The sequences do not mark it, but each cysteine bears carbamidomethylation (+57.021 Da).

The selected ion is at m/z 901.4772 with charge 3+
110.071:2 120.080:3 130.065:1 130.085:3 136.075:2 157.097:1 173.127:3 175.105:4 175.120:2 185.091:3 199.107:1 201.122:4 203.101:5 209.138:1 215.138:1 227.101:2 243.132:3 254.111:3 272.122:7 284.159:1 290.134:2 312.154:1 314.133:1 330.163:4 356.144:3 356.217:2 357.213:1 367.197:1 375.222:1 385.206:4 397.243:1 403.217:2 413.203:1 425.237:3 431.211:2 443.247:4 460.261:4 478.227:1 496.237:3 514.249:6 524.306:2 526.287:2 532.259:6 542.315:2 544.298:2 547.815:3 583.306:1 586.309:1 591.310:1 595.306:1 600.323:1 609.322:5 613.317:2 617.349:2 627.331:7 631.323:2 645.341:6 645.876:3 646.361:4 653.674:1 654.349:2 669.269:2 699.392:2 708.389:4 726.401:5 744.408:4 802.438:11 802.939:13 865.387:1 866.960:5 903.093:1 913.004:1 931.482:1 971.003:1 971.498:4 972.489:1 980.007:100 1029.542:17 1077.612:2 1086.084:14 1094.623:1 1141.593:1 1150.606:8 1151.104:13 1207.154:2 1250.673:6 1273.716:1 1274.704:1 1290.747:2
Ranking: {"TTSLELVPEEPSEPVPPLIVDRER": 0.99}
Elemental formula: C119H196N30O41
Monoisotopic mass: 2701.4174 Da
Mass error: -2.8 ppm
Matched intensity: 82%
From protein: ATPase family AAA domain-containing protein 2B (ATAD2B, Q9ULI0)
Residues the ladder does not order: P11-E13, P14-V15, P16-D21, R22-E23
Interpreted peaks: 173.127 -> SL-CO internal; 175.105 -> a2; 175.120 -> y1; 185.091 -> b2-H2O; 199.107 -> PE-CO internal; 201.122 -> SL internal; 203.101 -> b2; 215.138 -> LE-CO internal; 227.101 -> PE internal; 243.132 -> LE internal; 272.122 -> b3-H2O; 290.134 -> b3; 312.154 -> SLE-H2O internal; 314.133 -> EPS internal; 330.163 -> SLE internal; 356.144 -> PEE internal; 356.217 -> LEL internal; 375.222 -> a4; 385.206 -> b4-H2O; 403.217 -> b4; 413.203 -> SEPV internal; 431.211 -> TSLE internal; 443.247 -> SLEL internal; 460.261 -> y3; 514.249 -> b5-H2O; 532.259 -> b5; 547.815 -> y9 2+; 617.349 -> a6; 627.331 -> b6-H2O; 645.341 -> b6; 645.876 -> y11 2+; 669.269 -> PEEPSE internal; 726.401 -> b7-H2O; 744.408 -> b7; 802.438 -> y14 2+; 802.939 -> y14 2+ isotope; 866.960 -> y15 2+; 931.482 -> y16 2+; 971.003 -> y17-H2O 2+; 971.498 -> y17-NH3 2+; 980.007 -> y17 2+; 1029.542 -> y18 2+; 1086.084 -> y19 2+; 1094.623 -> y9; 1141.593 -> y20-H2O 2+; 1150.606 -> y20 2+; 1151.104 -> y20 2+ isotope; 1207.154 -> y21 2+; 1250.673 -> y22 2+; 1273.716 -> y11-NH3; 1290.747 -> y11

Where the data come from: This sample is of Homo sapiens origin. The sample: extract: whole proteome; method: triplex SILAC (light/medium/heavy), basic reversed-phase fractionation, Q Exactive; silac mix: light lenalidomide 1 uM, medium lenalidomide 10 uM, heavy DMSO; fraction: 22. Protease for the digest: trypsin. The fragmentation method was HCD.